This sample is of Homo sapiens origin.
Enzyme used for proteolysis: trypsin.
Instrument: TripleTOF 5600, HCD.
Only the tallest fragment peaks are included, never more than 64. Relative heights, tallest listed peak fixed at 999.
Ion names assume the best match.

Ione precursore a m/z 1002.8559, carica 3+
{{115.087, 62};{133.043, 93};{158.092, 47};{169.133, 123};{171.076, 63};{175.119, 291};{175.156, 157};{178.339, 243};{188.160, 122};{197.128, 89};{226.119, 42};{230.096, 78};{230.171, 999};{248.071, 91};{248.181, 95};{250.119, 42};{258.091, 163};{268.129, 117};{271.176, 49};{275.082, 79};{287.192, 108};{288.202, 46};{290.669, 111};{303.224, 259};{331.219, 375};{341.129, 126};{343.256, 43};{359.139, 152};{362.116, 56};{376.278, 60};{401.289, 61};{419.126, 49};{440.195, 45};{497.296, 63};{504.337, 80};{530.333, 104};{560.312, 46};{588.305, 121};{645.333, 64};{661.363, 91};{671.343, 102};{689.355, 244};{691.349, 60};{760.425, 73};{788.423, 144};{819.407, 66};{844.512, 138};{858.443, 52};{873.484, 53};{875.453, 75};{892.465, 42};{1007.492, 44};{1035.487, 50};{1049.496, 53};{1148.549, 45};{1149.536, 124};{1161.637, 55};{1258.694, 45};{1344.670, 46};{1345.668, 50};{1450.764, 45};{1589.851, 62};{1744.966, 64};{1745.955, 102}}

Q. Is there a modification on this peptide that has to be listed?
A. Yes. Reportable: a TMT 6/10/11-plex tag on the N-terminus, carbamidomethylation on C3, carbamidomethylation on C7, a TMT 6/10/11-plex tag on K15 and carbamidomethylation on C17.

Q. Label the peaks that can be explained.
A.
ion	m/z
y1 +R	175.119
y2 +I	288.202
y3 +I	401.289
y4 +E	530.333
y6 +C(cam)E	819.407
y13	1744.966
b1 +(tmt)-T	331.219
b3 +PC(cam)	588.305
b4 +T	689.355
b5 +V	788.423
b6 +S	875.453
b7 +C(cam)	1035.487
b8 +N	1149.536
y1-NH3	158.092
y2-NH3	271.176
b4-H2O	671.343
a1	303.224
a3	560.312
a4	661.363
a5	760.425
a7	1007.492
int PC(cam)T-H2O	341.129
int PC(cam)T	359.139
int SC(cam)N	362.116
int EC(cam)E	419.126
imm. C(cam)	133.043
cleaved tag	230.171
y13 M+1	1745.955

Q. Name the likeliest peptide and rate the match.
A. (tmt)-TPC(cam)TVSC(cam)NIPVVSGK(tmt)EC(cam)EEIIR
Posterior probability: 0.99

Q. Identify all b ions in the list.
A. b1, b3, b4, b5, b6, b7 and b8.